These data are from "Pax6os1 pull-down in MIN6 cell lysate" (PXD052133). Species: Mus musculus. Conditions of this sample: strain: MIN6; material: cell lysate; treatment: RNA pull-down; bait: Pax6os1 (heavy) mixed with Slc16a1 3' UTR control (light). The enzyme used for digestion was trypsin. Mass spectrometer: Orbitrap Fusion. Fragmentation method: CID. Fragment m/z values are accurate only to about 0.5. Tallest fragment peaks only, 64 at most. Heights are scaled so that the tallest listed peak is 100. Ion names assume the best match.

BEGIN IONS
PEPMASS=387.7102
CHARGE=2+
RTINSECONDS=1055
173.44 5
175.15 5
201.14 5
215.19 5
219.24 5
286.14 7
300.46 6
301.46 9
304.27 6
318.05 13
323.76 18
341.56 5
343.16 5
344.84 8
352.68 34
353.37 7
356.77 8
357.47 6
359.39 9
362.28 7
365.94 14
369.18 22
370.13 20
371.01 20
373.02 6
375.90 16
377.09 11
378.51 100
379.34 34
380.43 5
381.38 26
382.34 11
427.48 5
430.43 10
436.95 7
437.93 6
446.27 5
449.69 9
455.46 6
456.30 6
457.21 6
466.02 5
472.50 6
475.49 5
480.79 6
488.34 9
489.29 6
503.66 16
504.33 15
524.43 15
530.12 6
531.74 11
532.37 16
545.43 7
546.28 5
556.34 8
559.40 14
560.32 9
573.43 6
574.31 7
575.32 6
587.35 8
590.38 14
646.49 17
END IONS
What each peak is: 286.14 [y2] | 532.37 [y4] | 646.49 [y5] | 323.76 [y5++] | 359.39 [y6++] | 590.38 [b6] | 573.43 [b6-NH3] | 215.19 [a3] | 378.51 [precursor-H2O++]
Best match: GANFVTR(+10.01)
Chance of being right: 0.85
Competing matches: none found
Elemental formula: C27[13C]6H53N7[15N]4O10
Precursor error: -0.1 ppm
Backbone bonds with an ion: 5 of 6
Protein match: GDP-mannose 4,6 dehydratase (Gmds, Q8K0C9)
Location: 215-221
Species: Mus musculus
Measured neutral mass: 773.406 Da
Order taken from the database: F4-V5